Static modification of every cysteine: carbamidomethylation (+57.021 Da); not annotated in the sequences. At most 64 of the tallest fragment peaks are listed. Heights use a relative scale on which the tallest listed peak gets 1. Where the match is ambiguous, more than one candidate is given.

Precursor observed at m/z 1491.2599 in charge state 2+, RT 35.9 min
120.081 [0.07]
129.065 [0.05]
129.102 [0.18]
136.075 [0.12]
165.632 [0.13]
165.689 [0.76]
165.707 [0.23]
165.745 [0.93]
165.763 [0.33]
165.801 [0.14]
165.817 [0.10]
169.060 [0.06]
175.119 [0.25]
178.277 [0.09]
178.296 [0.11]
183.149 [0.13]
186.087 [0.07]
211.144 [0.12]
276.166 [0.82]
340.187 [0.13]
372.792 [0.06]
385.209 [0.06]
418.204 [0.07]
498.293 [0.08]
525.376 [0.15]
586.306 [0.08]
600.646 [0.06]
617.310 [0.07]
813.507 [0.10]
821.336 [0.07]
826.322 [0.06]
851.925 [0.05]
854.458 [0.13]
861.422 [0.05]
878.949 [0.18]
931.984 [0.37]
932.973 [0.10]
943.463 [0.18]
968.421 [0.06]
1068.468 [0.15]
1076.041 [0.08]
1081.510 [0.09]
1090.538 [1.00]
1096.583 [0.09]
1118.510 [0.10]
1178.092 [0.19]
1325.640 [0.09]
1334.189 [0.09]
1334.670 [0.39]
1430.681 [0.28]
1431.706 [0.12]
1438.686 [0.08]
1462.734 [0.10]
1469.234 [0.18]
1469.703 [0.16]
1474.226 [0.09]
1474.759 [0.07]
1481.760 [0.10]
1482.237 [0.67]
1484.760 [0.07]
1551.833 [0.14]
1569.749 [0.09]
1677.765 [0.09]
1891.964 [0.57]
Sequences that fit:
#1 ALEALEQVLEEAVRPGADSAAFQGPWAR, 90%
PTMs: none
Formula: C132H205N37O42
Calculated mass: 2980.5043 Da
Mass error: +0.3 ppm
Cleavages seen: 12 of 27
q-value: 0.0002
Marked peaks:
120.081 [0.07] [imm F]
129.065 [0.05] [n/a]
129.102 [0.18] [n/a]
136.075 [0.12] [n/a]
165.632 [0.13] [n/a]
165.689 [0.76] [n/a]
165.707 [0.23] [n/a]
165.745 [0.93] [n/a]
165.763 [0.33] [n/a]
165.801 [0.14] [n/a]
165.817 [0.10] [n/a]
169.060 [0.06] [n/a]
175.119 [0.25] [y1]
178.277 [0.09] [n/a]
178.296 [0.11] [n/a]
183.149 [0.13] [n/a]
186.087 [0.07] [n/a]
211.144 [0.12] [n/a]
276.166 [0.82] [n/a]
340.187 [0.13] [n/a]
372.792 [0.06] [n/a]
385.209 [0.06] [b4]
418.204 [0.07] [int AAFQ]
498.293 [0.08] [b5]
525.376 [0.15] [n/a]
586.306 [0.08] [y5]
600.646 [0.06] [n/a]
617.310 [0.07] [n/a]
813.507 [0.10] [n/a]
821.336 [0.07] [n/a]
826.322 [0.06] [n/a]
851.925 [0.05] [n/a]
854.458 [0.13] [b8]
861.422 [0.05] [y7]
878.949 [0.18] [y17++]
931.984 [0.37] [n/a]
932.973 [0.10] [n/a]
943.463 [0.18] [y18++]
968.421 [0.06] [n/a]
1068.468 [0.15] [n/a]
1076.041 [0.08] [n/a]
1081.510 [0.09] [n/a]
1090.538 [1.00] [y10]
1096.583 [0.09] [b10]
1118.510 [0.10] [n/a]
1178.092 [0.19] [y22++]
1325.640 [0.09] [n/a]
1334.189 [0.09] [n/a]
1334.670 [0.39] [y25++]
1430.681 [0.28] [y14]
1431.706 [0.12] [n/a]
1438.686 [0.08] [n/a]
1462.734 [0.10] [n/a]
1469.234 [0.18] [n/a]
1469.703 [0.16] [n/a]
1474.226 [0.09] [n/a]
1474.759 [0.07] [n/a]
1481.760 [0.10] [n/a]
1482.237 [0.67] [p-H2O++]
1484.760 [0.07] [n/a]
1551.833 [0.14] [b14]
1569.749 [0.09] [y15-NH3]
1677.765 [0.09] [n/a]
1891.964 [0.57] [b18]

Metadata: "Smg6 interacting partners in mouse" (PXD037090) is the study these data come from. The sample comes from Mus musculus. Sample conditions: material: chromatoid body from testis; genotype: Smg6 germ-cell conditional knockout (Ngn3-Cre); extract: DDX4 immunoprecipitation (chromatoid body isolation). Proteolysis was carried out with trypsin. The instrument was LTQ Orbitrap Elite, and the fragmentation method was HCD.